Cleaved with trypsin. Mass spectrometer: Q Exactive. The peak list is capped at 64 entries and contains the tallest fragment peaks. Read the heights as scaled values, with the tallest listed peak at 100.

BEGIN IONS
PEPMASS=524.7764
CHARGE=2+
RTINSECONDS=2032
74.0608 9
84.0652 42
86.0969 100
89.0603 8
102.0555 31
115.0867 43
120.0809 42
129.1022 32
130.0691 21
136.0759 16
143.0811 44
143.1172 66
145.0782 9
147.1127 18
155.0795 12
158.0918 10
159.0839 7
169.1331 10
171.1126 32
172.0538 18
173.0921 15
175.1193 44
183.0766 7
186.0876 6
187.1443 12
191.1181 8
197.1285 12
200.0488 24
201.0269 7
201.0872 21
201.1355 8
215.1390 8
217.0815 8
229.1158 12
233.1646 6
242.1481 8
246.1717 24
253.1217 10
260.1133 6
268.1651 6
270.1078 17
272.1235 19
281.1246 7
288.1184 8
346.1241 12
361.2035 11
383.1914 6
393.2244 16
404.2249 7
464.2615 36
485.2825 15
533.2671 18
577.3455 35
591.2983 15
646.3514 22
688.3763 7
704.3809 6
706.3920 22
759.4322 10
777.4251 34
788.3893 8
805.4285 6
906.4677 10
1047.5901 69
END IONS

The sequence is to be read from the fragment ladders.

Charge 2+ and m/z 524.7764 put the neutral mass of the precursor at 1047.538 Da.

From the C-terminus, the y series, with water plus one proton (19.018) as its origin:
y1 175.1193: +156.1015 = R
y3 393.2244: +218.1051 = a gap that fits A + F (order open)
y4 464.2615: +71.0371 = A
y5 577.3455: +113.0840 = L/I
y6 706.3920: +129.0465 = E
y7 777.4251: +71.0331 = A
y8 906.4677: +129.0426 = E
From: last y ion; to: whole peptide (MH+); difference: 142.08 = possibly A + A

Beginning at a proton (1.007), read the b ions from the N-terminus:
b2 143.0811: +142.0738 = possibly A + A
b3 272.1235: +129.0424 = E

Sequence with mass gaps: [gap 142.0738]EAELA[gap 218.1051]R. Mass does not tell L from I, so L stands for either.

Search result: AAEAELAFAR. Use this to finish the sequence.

142.0738: AA, 142.074 by calculation
218.1051: FA, 218.106 by calculation
Peptide mass: 1047.535 Da (calculated).

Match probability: 99%
Assigned peaks:
175.1193  y1 +R
393.2244  y3 +FA
464.2615  y4 +A
577.3455  y5 +L
706.3920  y6 +E
777.4251  y7 +A
906.4677  y8 +E
143.0811  b2 +AA
272.1235  b3 +E
158.0918  y1-NH3
688.3763  y6-H2O
115.0867  a2
86.0969  imm L/I
102.0555  imm E
120.0809  imm F